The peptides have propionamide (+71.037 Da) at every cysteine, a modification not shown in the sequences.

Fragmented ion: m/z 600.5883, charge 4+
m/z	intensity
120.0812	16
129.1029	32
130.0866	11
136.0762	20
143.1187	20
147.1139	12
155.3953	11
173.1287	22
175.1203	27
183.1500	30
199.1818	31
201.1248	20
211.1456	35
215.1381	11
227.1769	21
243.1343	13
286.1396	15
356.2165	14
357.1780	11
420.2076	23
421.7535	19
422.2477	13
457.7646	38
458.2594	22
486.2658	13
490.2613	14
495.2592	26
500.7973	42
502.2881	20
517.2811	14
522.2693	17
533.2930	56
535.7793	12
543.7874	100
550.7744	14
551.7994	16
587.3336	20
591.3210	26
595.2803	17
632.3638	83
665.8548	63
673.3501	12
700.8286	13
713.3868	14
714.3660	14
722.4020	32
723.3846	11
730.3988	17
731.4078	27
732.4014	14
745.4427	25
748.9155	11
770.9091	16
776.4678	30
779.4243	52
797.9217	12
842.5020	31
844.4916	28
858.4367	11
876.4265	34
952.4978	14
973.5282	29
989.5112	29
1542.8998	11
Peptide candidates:
- IFREKDAELVEINPLVLSGEK (0.99)
Theoretical neutral mass: 2398.3108 Da; Precursor mass error: +5.5 ppm; Share of listed intensity explained: 39%; Cleavages seen: 10 of 20; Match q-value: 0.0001; Observed mass: 2398.324 Da
Annotated peaks:
120.0812	16	imm(F)
129.1029	32	y1-18
130.0866	11	y1-17
136.0762	20	n/a
143.1187	20	n/a
147.1139	12	y1
155.3953	11	n/a
173.1287	22	n/a
175.1203	27	n/a
183.1500	30	n/a
199.1818	31	n/a
201.1248	20	n/a
211.1456	35	n/a
215.1381	11	n/a
227.1769	21	n/a
243.1343	13	n/a
286.1396	15	n/a
356.2165	14	n/a
357.1780	11	internal-EIN
420.2076	23	y4
421.7535	19	y8^2
422.2477	13	n/a
457.7646	38	n/a
458.2594	22	n/a
486.2658	13	n/a
490.2613	14	n/a
495.2592	26	b8^2
500.7973	42	n/a
502.2881	20	n/a
517.2811	14	n/a
522.2693	17	n/a
533.2930	56	y5
535.7793	12	n/a
543.7874	100	n/a
550.7744	14	n/a
551.7994	16	b9^2
587.3336	20	n/a
591.3210	26	y11-17^2
595.2803	17	n/a
632.3638	83	y6
665.8548	63	b11^2
673.3501	12	n/a
700.8286	13	n/a
713.3868	14	b12-18^2
714.3660	14	n/a
722.4020	32	b12^2
723.3846	11	n/a
730.3988	17	n/a
731.4078	27	n/a
732.4014	14	n/a
745.4427	25	y7
748.9155	11	n/a
770.9091	16	b13-17^2
776.4678	30	n/a
779.4243	52	b13^2
797.9217	12	n/a
842.5020	31	y8
844.4916	28	n/a
858.4367	11	n/a
876.4265	34	n/a
952.4978	14	n/a
973.5282	29	n/a
989.5112	29	b8
1542.8998	11	n/a
Further peaks fit a co-eluting peptide: LLELGAIEVSR (2+), giving 175.1203 y1 | 227.1769 b2 | 356.2165 b3 | 490.2613 y4 | 731.4078 y7 | 844.4916 y8

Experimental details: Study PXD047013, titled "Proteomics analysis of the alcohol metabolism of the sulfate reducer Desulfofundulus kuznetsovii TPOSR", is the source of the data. Source organism: Desulfofundulus sp. TPOSR. Conditions of this sample: strain: TPOSR (DSM 110707); genome: GCF_011393055.1; material: cells; treatment: lactate (20 mM) as electron donor; time: mid-exponential phase. The protease used was trypsin. Fragmentation was carried out by HCD, with Orbitrap Exploris 480 as the instrument.